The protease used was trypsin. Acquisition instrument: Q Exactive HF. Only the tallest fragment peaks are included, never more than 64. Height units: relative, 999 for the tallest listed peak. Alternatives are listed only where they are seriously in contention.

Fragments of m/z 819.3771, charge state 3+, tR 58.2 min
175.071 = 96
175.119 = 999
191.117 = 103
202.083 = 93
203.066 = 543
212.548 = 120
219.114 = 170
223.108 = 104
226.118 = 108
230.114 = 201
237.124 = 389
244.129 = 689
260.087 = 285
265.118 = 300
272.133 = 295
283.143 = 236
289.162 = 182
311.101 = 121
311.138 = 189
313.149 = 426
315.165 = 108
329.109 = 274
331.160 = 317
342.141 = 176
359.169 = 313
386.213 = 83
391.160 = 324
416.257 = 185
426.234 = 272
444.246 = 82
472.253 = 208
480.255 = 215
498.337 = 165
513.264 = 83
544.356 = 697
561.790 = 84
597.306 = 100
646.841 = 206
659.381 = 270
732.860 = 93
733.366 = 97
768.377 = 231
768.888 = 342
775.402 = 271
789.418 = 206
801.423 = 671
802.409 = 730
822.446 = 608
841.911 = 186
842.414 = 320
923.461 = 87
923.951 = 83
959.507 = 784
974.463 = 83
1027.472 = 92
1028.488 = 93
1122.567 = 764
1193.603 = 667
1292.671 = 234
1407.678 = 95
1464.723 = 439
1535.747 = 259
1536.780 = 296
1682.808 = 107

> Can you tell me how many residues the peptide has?
The peptide is 21 residues long.

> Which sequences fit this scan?
SDGSYTYFAGDVAYHYDKLQR, 0.99

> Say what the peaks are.
175.12 is y1 | 959.51 is y7 | 1122.57 is y8 | 544.36 is y4 | 244.13 is int. DK | 1193.60 is y9 | 822.45 is y6 | 203.07 is b2 | 1464.72 is y12 | 237.12 is int. YT-CO | 391.16 is int. FAGD | 842.41 is y14^2+i | 265.12 is int. YT | 260.09 is b3 | 329.11 is b4-H2O | 659.38 is y5 | 1535.75 is y13 | 283.14 is int. YF-CO | 1292.67 is y10 | 768.38 is y13^2 | 480.26 is y7^2 | 646.84 is y10^2 | 311.14 is int. YF | 841.91 is y14^2 | 416.26 is y3 | 219.11 is int. FA | 1682.81 is y14 | 191.12 is int. FA-CO | 597.31 is y9^2 | 733.37 is y12^2+i | 175.07 is a2 | 1407.68 is y11 | 732.86 is y12^2 | 923.46 is y15^2 | 561.79 is y8^2

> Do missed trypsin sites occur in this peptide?
1 altogether: after K18.

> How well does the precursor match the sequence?
Compared with the calculated m/z (819.3766), the error amounts to +0.6 ppm.